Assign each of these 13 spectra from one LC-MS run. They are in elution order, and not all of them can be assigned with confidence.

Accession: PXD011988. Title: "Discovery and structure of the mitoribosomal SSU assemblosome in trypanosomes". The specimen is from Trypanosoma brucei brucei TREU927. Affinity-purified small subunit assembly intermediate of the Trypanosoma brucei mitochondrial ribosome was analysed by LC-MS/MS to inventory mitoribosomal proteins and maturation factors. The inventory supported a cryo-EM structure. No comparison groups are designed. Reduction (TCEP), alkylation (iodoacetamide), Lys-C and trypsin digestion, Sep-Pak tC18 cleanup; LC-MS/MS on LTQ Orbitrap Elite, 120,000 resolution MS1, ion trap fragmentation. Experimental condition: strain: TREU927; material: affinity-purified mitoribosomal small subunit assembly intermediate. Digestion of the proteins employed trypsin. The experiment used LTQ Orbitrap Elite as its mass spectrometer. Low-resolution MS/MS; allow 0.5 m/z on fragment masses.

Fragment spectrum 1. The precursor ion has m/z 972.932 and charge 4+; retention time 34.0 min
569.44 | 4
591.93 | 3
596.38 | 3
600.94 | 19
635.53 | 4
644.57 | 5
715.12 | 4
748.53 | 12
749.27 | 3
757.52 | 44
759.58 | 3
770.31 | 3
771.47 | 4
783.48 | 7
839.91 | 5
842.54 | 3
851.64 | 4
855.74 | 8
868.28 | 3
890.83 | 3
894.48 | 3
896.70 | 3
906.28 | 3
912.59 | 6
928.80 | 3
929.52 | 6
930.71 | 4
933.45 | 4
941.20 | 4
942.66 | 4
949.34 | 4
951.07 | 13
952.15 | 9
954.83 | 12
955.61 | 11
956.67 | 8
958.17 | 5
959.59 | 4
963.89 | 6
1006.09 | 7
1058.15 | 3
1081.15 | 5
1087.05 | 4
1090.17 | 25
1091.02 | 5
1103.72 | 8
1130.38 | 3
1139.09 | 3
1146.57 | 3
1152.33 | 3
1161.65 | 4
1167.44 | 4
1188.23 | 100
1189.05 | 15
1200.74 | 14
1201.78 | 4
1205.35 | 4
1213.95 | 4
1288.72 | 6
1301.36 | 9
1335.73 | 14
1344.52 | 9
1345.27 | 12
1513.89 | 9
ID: NHHSADVC(+57.02)GGDGDGSVC(+57.02)ADVPAPVPESPPSNSSEIIEK as its M+1 isotope
Assignment confidence: 0.75
Alternatives: N(+0.98)HHSADVC(+57.02)GGDGDGSVC(+57.02)ADVPAPVPESPPSNSSEIIEK, probability 0.10
Either deamidation, or the instrument picked a heavier isotope.
Species: Trypanosoma brucei
Observed mass: 3887.699 Da (M+1 peak)
Fragment annotation (top candidate): 600.94 (y_11 2+) | 757.52 (y_14 2+) | 855.74 (y_16 2+) | 1006.09 (b_20 2+) | 1090.17 (b_22 2+) | 1103.72 (y_10) | 1188.23 (b_24 2+) | 1200.74 (y_11) | 1201.78 (y_11 13C) | 1301.36 (b_26 2+) | 1335.73 (b_27-H2O 2+) | 1344.52 (b_27 2+) | 1513.89 (y_14)

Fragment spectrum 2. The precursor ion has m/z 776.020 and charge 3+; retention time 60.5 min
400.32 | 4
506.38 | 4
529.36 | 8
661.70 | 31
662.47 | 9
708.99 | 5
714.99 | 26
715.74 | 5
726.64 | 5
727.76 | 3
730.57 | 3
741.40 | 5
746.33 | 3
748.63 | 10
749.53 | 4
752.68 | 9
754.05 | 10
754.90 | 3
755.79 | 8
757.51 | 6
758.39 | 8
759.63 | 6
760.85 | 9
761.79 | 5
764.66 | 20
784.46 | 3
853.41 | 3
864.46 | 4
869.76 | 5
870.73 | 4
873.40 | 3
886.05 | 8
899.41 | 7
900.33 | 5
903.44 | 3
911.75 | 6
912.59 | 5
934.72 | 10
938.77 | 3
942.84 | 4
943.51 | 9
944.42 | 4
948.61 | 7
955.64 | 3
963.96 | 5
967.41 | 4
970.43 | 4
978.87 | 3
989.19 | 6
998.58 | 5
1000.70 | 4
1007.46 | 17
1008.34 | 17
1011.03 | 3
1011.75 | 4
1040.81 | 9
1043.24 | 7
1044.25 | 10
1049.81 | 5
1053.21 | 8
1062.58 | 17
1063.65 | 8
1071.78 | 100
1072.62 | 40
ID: AIGAGADTVMLGNMLAGTDEAPGR + a calcium ion in place of two protons (+37.947 Da) (site open)
Assignment confidence: 0.40
Alternatives: none
Observed mass: 2325.038 Da
Fragment annotation: 400.32 (y_4) | 529.36 (y_5 or b_12 2+) | 886.05 (y_17 2+) | 943.51 (y_18 2+) | 1007.46 (y_20 2+ or y_10-NH3) | 1062.58 (y_22-H2O 2+) | 1071.78 (y_22 2+)

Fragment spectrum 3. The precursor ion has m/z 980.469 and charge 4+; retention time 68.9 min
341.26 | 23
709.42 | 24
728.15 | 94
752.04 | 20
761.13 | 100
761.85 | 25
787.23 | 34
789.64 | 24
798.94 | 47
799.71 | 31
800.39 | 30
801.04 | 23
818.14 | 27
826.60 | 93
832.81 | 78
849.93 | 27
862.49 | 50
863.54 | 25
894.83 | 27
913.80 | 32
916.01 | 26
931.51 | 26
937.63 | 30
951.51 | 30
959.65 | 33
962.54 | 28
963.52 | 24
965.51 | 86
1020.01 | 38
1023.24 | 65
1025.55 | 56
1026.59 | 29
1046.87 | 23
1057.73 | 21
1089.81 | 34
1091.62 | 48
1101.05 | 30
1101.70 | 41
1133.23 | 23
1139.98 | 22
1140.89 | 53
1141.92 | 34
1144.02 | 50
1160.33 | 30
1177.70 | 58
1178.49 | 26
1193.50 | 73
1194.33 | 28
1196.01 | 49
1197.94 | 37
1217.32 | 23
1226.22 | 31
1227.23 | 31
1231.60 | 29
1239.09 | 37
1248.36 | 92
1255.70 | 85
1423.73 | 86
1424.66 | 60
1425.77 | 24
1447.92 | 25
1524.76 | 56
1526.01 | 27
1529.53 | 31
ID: GPSFTQYSGHWTHLLTC(+57.02)AHVITPWDYPNFYPPK as its M+1 isotope
Assignment confidence: 0.90
Alternatives: none
Elemental formula: C186H253N45O48S
Backbone bonds with an ion: 13 of 32
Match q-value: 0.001
Species: Trypanosoma brucei
Observed mass: 3917.847 Da (M+1 peak)
Residues whose order the peaks leave open: G1-P2, S3-Q6, G9-L14, L15-A18, P23-D25, P27-Y30, P31-K33
Fragment annotation: 341.26 (y_3) | 728.15 (b_19 3+) | 761.13 (b_20 3+) | 798.94 (b_21 3+) | 800.39 (b_14 2+) | 862.49 (y_7) | 863.54 (y_7 13C) | 937.63 (y_15 2+) | 965.51 (b_25 3+) | 1023.24 (b_18 2+) | 1025.55 (y_8) | 1026.59 (y_8 13C) | 1046.87 (y_26 3+) | 1091.62 (b_19 2+) | 1101.05 (y_27 3+) | 1140.89 (b_20 2+) | 1160.33 (y_19 2+) | 1193.50 (b_30 3+) | 1197.94 (b_21 2+) | 1231.60 (b_11-NH3) | 1248.36 (b_22 2+) | 1255.70 (y_31 3+) | 1423.73 (y_11) | 1424.66 (y_11 13C) | 1524.76 (y_12) | 1526.01 (y_25 2+)

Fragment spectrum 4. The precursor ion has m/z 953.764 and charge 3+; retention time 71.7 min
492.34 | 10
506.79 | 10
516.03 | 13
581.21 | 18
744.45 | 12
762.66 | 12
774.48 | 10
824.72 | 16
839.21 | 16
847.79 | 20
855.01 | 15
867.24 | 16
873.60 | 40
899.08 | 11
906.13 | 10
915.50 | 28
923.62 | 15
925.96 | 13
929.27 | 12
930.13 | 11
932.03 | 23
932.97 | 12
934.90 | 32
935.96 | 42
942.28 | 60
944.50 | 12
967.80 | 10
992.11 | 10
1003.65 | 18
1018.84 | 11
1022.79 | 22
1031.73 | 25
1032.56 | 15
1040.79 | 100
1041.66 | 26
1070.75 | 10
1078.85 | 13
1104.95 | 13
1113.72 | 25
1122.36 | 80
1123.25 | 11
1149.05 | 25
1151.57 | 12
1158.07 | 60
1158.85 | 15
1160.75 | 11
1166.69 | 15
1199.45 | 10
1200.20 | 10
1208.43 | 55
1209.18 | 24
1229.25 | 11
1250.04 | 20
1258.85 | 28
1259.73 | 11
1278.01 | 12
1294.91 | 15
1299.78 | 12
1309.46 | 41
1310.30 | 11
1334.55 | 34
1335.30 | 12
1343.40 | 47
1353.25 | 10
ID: ELTTTAYPDGSMLFQYANNTSILDR with a calcium ion in place of two protons (+37.947 Da) (unlocalised)
Assignment confidence: 0.90
Alternatives: none
Species: Trypanosoma brucei
Observed mass: 2858.270 Da
Fragment annotation: 774.48 (b_14-H2O 2+) | 915.50 (y_16 2+ or y_8-NH3) | 992.11 (y_17 2+) | 1003.65 (y_9) | 1040.79 (y_18 2+) | 1122.36 (y_19 2+) | 1166.69 (y_10) | 1208.43 (y_21 2+) | 1229.25 (b_22 2+) | 1258.85 (y_22 2+) | 1309.46 (y_23 2+) | 1343.40 (b_24 2+)

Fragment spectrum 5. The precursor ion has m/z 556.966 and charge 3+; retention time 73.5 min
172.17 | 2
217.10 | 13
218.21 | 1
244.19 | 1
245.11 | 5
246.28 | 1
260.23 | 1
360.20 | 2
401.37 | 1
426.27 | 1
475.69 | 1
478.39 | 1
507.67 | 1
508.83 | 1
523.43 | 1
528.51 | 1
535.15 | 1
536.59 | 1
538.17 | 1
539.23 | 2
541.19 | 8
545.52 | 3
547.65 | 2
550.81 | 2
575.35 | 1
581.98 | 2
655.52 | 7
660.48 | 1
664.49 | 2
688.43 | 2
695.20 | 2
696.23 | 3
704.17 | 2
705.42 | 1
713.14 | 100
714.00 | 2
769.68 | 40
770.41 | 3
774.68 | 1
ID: MLDFFTLLC(+57.02)GVKPK
Assignment confidence: 0.99
Alternatives: none
Elemental formula: C78H125N17O19S2
Backbone bonds with an ion: 4 of 13
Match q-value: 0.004
Species: Trypanosoma brucei
Observed mass: 1667.876 Da
Residues whose order the peaks leave open: F5-K14
Fragment annotation: 217.10 (a_2) | 245.11 (b_2) | 360.20 (b_3) | 581.98 (y_10 2+) | 655.52 (y_11 2+) | 713.14 (y_12 2+) | 769.68 (y_13 2+)

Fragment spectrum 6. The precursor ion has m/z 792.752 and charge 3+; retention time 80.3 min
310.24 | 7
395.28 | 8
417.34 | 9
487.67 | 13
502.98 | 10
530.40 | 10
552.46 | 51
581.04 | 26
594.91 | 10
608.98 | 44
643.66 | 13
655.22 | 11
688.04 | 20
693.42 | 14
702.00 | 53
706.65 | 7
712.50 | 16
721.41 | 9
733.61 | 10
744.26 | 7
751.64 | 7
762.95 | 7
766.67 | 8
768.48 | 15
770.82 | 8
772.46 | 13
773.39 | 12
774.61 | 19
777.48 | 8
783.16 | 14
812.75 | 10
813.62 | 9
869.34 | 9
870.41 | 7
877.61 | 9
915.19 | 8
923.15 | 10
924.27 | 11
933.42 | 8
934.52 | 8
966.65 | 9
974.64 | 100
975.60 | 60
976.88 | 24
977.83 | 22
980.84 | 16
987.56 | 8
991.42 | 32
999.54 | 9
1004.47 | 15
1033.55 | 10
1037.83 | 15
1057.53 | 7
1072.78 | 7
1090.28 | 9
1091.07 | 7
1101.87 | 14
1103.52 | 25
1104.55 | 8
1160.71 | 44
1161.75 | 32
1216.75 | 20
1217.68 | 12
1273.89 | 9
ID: RQFGN(+0.98)EAAEVIWPYALLLER
Assignment confidence: 0.70
Alternatives: RQ(+0.98)FGNEAAEVIWPYALLLER, probability 0.25
The doubt is over which residue is modified.
Species: Trypanosoma brucei
Observed mass: 2375.234 Da
Fragment annotation (top candidate): 417.34 (y_3) | 502.98 (b_9 2+) | 530.40 (y_4) | 552.46 (b_10 2+) | 581.04 (y_9 2+) | 608.98 (b_11 2+) | 702.00 (b_12 2+) | 751.64 (y_12 2+) | 877.61 (y_7) | 915.19 (b_16-H2O 2+) | 924.27 (b_16 2+) | 974.64 (y_8) | 975.60 (y_8 13C) | 980.84 (b_17 2+) | 1004.47 (b_9) | 1101.87 (b_19 2+ or y_19-H2O 2+) | 1103.52 (b_10) | 1104.55 (b_10 13C) | 1160.71 (y_9) | 1161.75 (y_9 13C) | 1216.75 (b_11) | 1217.68 (b_11 13C) | 1273.89 (y_10)

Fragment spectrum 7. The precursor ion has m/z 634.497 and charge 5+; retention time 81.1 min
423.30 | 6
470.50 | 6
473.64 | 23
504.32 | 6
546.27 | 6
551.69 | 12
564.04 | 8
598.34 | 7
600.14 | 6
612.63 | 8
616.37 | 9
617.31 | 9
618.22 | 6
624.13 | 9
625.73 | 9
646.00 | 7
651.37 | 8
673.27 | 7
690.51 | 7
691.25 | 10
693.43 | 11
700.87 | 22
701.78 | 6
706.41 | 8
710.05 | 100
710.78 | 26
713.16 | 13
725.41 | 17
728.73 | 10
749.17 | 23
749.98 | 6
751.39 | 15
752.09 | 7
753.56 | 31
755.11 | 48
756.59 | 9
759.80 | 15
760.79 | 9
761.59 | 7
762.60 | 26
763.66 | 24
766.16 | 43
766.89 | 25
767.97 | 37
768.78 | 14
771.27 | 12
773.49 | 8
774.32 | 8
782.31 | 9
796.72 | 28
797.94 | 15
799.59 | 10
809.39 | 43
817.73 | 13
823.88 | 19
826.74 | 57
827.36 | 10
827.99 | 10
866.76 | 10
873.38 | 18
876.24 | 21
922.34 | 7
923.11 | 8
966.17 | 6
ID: TGIHYSDVLDHWVQVPMVEAAMFEVEK and a potassium ion in place of a proton (+37.956 Da), position not fixed by the fragments
Assignment confidence: 0.90
Alternatives: none
Species: Trypanosoma brucei
Observed mass: 3167.449 Da
Fragment annotation: 504.32 (y_4) | 546.27 (y_9 2+) | 651.37 (y_5) | 710.05 (y_12 2+) | 753.56 (b_13-H2O 2+) | 762.60 (b_13 2+) | 766.16 (y_19 3+) | 774.32 (b_7) | 782.31 (y_6) | 826.74 (b_14 2+) | 873.38 (b_8) | 876.24 (b_15 2+) | 966.17 (y_16 2+)

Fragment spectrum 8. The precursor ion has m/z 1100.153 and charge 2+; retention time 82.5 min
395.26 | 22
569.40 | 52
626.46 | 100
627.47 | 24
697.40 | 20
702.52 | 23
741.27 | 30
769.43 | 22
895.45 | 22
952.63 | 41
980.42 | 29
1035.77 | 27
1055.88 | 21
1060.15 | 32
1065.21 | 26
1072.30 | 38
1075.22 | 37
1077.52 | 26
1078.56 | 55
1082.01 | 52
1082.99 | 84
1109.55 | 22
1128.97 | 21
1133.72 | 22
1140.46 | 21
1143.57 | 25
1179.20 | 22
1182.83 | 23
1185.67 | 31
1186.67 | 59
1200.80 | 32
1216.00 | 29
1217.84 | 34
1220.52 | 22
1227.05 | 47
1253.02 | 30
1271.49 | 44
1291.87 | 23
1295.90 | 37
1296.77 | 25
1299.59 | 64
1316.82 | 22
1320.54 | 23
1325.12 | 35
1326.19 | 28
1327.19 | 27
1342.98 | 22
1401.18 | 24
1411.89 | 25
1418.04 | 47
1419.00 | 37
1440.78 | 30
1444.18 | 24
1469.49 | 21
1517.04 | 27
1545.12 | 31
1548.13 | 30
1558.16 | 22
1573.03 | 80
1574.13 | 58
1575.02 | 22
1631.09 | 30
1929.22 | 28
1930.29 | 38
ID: IRGLELVTTSFLLEPLLAGR as its M+1 isotope
Assignment confidence: 0.99
Alternatives: none
Elemental formula: C101H172N26O28
Backbone bonds with an ion: 9 of 19
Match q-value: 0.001
Species: Trypanosoma brucei
Observed mass: 2198.291 Da (M+1 peak)
Residues whose order the peaks leave open: I1-R2, G3-E5, L12-E14, P15-R20
Fragment annotation: 569.40 (b_5) | 626.46 (y_6) | 627.47 (y_6 13C) | 1128.97 (y_10) | 1200.80 (b_11-NH3) | 1216.00 (y_11) | 1217.84 (b_11) | 1316.82 (y_12) | 1418.04 (y_13) | 1419.00 (y_13 13C) | 1517.04 (y_14) | 1573.03 (b_14) | 1574.13 (b_14 13C) | 1929.22 (y_18) | 1930.29 (y_18 13C)

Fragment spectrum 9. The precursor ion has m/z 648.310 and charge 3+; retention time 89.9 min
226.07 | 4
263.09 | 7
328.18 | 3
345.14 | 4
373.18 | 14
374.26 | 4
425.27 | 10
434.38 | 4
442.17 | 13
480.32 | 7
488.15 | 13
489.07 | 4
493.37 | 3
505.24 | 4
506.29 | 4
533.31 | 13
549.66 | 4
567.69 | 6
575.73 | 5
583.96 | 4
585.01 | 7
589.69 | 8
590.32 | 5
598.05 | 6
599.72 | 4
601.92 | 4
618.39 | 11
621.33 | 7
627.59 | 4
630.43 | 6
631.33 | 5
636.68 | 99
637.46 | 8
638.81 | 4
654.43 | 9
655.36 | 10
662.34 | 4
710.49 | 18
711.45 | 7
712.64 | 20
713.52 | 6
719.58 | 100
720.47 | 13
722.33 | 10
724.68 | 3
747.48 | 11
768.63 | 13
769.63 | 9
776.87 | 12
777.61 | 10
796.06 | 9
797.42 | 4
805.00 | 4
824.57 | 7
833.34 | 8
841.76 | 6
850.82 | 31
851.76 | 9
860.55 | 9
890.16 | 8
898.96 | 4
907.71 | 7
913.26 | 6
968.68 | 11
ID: ENFDPVLTELELAVGMK + a calcium ion in place of two protons (+37.947 Da) (site open)
Assignment confidence: 0.90
Alternatives: none
Species: Trypanosoma brucei
Observed mass: 1941.908 Da
Fragment annotation: 373.18 (b_3-H2O) | 374.26 (b_3-H2O 13C) | 434.38 (y_4) | 488.15 (b_4-H2O or y_5-NH3) | 506.29 (b_4) | 533.31 (b_9-H2O 2+) | 618.39 (y_6) | 621.33 (y_11 2+) | 654.43 (b_11-H2O 2+) | 719.58 (y_13 2+) | 747.48 (y_7) | 776.87 (y_14 2+) | 796.06 (b_14-H2O 2+) | 797.42 (b_7-H2O) | 805.00 (b_14 2+) | 833.34 (b_15 2+) | 850.82 (y_15 2+) | 860.55 (y_8) | 907.71 (y_16 2+)

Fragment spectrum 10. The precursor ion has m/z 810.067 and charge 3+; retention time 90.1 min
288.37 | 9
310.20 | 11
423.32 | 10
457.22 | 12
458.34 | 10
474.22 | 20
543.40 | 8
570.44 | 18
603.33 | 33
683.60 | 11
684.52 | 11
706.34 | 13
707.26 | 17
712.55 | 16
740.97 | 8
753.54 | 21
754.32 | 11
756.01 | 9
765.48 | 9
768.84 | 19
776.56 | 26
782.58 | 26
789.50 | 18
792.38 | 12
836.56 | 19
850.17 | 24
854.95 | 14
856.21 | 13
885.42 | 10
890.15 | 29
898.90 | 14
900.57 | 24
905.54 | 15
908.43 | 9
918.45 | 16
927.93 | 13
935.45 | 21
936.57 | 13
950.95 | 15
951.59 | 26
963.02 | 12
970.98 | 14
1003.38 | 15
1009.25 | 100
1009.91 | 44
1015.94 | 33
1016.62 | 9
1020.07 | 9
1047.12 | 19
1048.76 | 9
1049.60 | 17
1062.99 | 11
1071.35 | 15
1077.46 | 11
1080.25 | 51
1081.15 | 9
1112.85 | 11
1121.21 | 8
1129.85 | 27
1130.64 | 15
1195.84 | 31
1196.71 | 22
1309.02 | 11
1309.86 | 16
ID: AVVEETTFALDNVVESVEGELR with a sodium ion in place of a proton (+21.982 Da) (unlocalised)
Assignment confidence: 0.90
Alternatives: none
Species: Trypanosoma brucei
Observed mass: 2427.179 Da
Fragment annotation: 288.37 (y_2) | 457.22 (y_4-NH3) | 474.22 (y_4) | 603.33 (y_5) | 706.34 (b_13 2+) | 740.97 (y_13 2+) | 756.01 (b_14 2+) | 776.56 (y_14 2+) | 789.50 (y_7) | 850.17 (y_15 2+) | 900.57 (y_16 2+) | 918.45 (y_8) | 950.95 (y_17 2+) | 1015.94 (y_18 2+) | 1071.35 (b_20 2+ or y_19-H2O 2+) | 1080.25 (y_19 2+) | 1129.85 (y_20 2+)

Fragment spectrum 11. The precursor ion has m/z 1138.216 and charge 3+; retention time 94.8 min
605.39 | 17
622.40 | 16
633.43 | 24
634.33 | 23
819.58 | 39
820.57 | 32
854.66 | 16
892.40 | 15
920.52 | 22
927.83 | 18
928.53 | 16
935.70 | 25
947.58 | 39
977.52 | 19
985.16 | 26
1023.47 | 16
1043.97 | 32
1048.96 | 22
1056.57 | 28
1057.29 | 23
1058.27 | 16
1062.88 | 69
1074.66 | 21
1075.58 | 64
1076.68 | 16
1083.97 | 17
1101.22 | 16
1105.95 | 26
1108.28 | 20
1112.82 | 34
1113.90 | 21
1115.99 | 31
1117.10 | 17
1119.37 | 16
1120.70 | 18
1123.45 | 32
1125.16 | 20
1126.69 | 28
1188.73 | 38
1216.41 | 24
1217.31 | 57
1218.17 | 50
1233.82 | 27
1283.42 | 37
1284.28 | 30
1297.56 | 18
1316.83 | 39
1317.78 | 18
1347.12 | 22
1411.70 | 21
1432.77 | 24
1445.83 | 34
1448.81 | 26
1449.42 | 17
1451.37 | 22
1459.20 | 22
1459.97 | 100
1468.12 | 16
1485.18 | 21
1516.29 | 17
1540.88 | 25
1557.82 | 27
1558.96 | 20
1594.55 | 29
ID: VQGPNPQQMPVTEEQAVIQQLQQWWNSAR with a sodium ion in place of a proton (+21.982 Da); the site is not settled
Assignment confidence: 0.40
Alternatives: none
Observed mass: 3411.626 Da
Fragment annotation: 633.43 (y_5) | 819.58 (y_6) | 928.53 (b_17 2+ or y_15 2+) | 947.58 (y_7) | 985.16 (b_18 2+) | 1075.58 (y_8) | 1076.68 (y_8 13C) | 1119.37 (y_18 2+) | 1188.73 (y_9) | 1217.31 (y_20 2+) | 1233.82 (b_22 2+) | 1316.83 (y_10) | 1317.78 (y_10 13C) | 1411.70 (b_13-NH3) | 1459.20 (y_24 2+) | 1516.29 (y_25 2+) | 1540.88 (b_26 2+ or y_12-NH3) | 1557.82 (b_14 or y_12)

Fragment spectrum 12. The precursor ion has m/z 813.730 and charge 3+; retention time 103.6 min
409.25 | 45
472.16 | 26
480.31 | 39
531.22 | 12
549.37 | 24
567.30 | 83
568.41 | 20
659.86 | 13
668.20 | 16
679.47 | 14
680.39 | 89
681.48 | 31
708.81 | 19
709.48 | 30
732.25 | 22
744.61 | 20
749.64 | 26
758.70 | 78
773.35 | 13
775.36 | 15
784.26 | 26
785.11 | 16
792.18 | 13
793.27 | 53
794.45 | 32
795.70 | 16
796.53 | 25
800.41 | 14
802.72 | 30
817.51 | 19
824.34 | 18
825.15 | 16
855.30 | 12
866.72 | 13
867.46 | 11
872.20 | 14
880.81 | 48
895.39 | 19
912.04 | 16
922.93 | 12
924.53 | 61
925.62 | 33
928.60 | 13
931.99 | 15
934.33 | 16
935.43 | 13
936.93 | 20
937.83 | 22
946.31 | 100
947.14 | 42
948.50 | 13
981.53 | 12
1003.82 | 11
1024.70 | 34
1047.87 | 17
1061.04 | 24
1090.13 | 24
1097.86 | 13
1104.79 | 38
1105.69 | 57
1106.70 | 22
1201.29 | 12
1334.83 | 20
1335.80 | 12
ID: C(+57.02)ASDDPNLPLPDVVMILSAFSR plus a sodium ion in place of a proton (+21.982 Da), site not determined
Assignment confidence: 0.90
Alternatives: none
Species: Trypanosoma brucei
Observed mass: 2438.168 Da
Fragment annotation: 409.25 (y_3) | 480.31 (y_4) | 567.30 (y_5) | 568.41 (y_5 13C) | 668.20 (b_6) | 680.39 (y_6) | 681.48 (y_6 13C) | 708.81 (b_13 2+) | 758.70 (b_14 2+) | 824.34 (b_15 2+) | 880.81 (b_16 2+) | 895.39 (b_8) | 924.53 (y_8) | 925.62 (y_8 13C) | 936.93 (b_17 2+) | 1003.82 (y_18 2+) | 1061.04 (y_19 2+) | 1104.79 (y_20 2+) | 1334.83 (y_12) | 1335.80 (y_12 13C)

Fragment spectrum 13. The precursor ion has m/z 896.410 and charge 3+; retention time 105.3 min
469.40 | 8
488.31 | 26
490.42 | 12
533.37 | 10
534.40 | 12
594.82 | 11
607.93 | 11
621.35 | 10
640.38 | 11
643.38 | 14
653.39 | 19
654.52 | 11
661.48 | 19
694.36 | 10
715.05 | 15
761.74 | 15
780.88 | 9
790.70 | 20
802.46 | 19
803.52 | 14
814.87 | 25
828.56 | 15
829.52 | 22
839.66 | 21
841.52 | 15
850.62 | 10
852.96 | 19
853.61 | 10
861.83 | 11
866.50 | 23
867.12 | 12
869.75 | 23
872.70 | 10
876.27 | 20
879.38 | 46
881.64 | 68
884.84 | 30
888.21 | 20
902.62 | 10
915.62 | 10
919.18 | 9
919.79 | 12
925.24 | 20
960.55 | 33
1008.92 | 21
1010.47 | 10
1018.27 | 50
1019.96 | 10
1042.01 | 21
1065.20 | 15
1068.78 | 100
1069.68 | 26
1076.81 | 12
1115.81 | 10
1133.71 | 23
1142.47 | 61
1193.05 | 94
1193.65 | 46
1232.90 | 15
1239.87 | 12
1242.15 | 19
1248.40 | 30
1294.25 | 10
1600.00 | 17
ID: not identified
Observed mass: 2686.208 Da